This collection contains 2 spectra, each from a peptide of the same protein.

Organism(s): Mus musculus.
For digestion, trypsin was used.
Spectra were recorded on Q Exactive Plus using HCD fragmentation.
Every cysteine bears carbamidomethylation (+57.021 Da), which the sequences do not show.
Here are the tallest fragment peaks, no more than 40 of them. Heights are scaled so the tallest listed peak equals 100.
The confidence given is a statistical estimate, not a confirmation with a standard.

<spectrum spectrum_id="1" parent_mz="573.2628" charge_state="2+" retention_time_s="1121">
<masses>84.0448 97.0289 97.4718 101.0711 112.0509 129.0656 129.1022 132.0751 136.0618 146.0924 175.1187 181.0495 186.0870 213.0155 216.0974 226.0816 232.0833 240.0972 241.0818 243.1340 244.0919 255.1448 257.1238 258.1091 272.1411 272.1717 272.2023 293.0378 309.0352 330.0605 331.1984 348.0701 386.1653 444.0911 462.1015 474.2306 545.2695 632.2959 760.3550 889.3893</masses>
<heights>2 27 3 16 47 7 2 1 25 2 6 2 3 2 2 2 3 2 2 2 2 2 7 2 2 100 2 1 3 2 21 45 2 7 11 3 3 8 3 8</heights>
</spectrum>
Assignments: {"y1": 175.1187, "y2": 272.1717, "y4": 474.2306, "y5": 545.2695, "y6": 632.2959, "y7": 760.3550, "y8": 889.3893, "b2": 129.0656, "b3": 257.1238, "b4": 386.1653, "y2-17": 255.1448, "b3-17": 240.0972, "a2": 101.0711, "internal-GQ": 186.0870, "internal-QS": 216.0974, "internal-QE": 258.1091, "imm. E-18": 84.0448}
Possible identities:
* AGQEQSASDPR [very high]

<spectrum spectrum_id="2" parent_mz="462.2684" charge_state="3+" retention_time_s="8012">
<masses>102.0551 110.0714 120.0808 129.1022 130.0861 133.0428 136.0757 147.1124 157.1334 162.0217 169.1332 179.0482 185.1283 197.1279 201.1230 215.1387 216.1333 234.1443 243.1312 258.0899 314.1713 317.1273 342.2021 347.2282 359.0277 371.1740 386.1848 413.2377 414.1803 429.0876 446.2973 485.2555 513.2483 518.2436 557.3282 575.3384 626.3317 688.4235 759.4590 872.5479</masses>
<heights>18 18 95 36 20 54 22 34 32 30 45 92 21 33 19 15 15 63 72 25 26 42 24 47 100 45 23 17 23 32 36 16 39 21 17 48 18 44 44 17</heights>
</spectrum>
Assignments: {"y1": 147.1124, "y2": 234.1443, "y3": 347.2282, "y4": 446.2973, "y5": 575.3384, "y6": 688.4235, "y7": 759.4590, "y8": 872.5479, "b3": 317.1273, "b4": 414.1803, "b5": 513.2483, "b6": 626.3317, "y1-17": 130.0861, "y2-18": 216.1333, "y4-17^2": 215.1387, "y5-18": 557.3282, "a2": 129.1022, "a4": 386.1848, "a5": 485.2555, "internal-ALE": 314.1713, "internal-LEV": 342.2021, "internal-ALEV": 413.2377, "imm. E": 102.0551, "imm. C(cam)": 133.0428}
Possible identities:
* VGCPVLALEVLSK [very high]

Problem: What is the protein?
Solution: DmX-like protein 2 (Dmxl2, Q8BPN8).